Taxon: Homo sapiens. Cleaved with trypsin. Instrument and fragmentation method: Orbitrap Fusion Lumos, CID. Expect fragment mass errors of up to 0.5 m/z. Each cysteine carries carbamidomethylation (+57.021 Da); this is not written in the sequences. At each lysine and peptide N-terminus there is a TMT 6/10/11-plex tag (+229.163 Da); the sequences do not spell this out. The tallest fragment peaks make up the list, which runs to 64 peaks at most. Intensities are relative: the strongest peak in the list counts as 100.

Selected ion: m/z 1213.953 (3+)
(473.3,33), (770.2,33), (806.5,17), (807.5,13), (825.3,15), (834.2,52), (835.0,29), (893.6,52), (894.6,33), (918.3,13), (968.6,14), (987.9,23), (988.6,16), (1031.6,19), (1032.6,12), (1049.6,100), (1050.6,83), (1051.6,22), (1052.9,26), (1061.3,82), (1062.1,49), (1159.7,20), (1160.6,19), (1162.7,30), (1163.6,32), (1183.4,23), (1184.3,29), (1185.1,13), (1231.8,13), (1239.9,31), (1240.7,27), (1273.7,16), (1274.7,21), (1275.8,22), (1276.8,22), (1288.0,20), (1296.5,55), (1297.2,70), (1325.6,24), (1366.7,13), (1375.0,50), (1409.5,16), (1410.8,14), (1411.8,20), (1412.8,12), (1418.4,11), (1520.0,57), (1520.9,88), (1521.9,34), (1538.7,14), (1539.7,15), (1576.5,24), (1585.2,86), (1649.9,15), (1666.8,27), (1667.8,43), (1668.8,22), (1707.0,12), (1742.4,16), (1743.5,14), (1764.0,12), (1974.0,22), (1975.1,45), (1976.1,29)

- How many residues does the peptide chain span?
  Number of residues: 32.

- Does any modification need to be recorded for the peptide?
  No reportable modification.

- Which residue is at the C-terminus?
  The residue is lysine (K).

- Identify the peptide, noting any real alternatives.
  AGDSEQTLQNHQQPNGGEPFLIGVSGGTASGK
Confidence in the match: confident, 99%

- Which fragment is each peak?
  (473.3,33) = b(3), (770.2,33) = b(12) 2+, (806.5,17) = y(7), (807.5,13) = ?, (825.3,15) = ?, (834.2,52) = b(13) 2+, (835.0,29) = ?, (893.6,52) = y(8), (894.6,33) = y(8) isotope, (918.3,13) = b(7), (968.6,14) = ?, (987.9,23) = ?, (988.6,16) = ?, (1031.6,19) = b(8) or y(10)-H2O, (1032.6,12) = ?, (1049.6,100) = y(10), (1050.6,83) = y(10) isotope, (1051.6,22) = ?, (1052.9,26) = ?, (1061.3,82) = b(18) 2+, (1062.1,49) = ?, (1159.7,20) = b(9), (1160.6,19) = ?, (1162.7,30) = y(11), (1163.6,32) = ?, (1183.4,23) = b(20) 2+, (1184.3,29) = y(22) 2+, (1185.1,13) = ?, (1231.8,13) = ?, (1239.9,31) = b(21) 2+, (1240.7,27) = ?, (1273.7,16) = b(10), (1274.7,21) = ?, (1275.8,22) = y(12), (1276.8,22) = y(12) isotope, (1288.0,20) = ?, (1296.5,55) = b(22) 2+, (1297.2,70) = ?, (1325.6,24) = ?, (1366.7,13) = ?, (1375.0,50) = ?, (1409.5,16) = ?, (1410.8,14) = b(11), (1411.8,20) = ?, (1412.8,12) = ?, (1418.4,11) = ?, (1520.0,57) = y(14), (1520.9,88) = ?, (1521.9,34) = ?, (1538.7,14) = b(12), (1539.7,15) = b(12) isotope, (1576.5,24) = ?, (1585.2,86) = ?, (1649.9,15) = b(13)-NH3, (1666.8,27) = b(13), (1667.8,43) = ?, (1668.8,22) = ?, (1707.0,12) = ?, (1742.4,16) = ?, (1743.5,14) = ?, (1764.0,12) = b(14), (1974.0,22) = y(19) or b(17)-H2O, (1975.1,45) = ?, (1976.1,29) = ?

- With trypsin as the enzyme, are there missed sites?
  None.

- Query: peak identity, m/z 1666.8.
  m/z 1666.8 is due to b(13), that is, the first 13 residues (AGDSEQTLQNHQQ), charge 1+.

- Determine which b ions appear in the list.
  b3, b7, b9, b10, b11, b12, b13, b14, b18, b20, b21 and b22.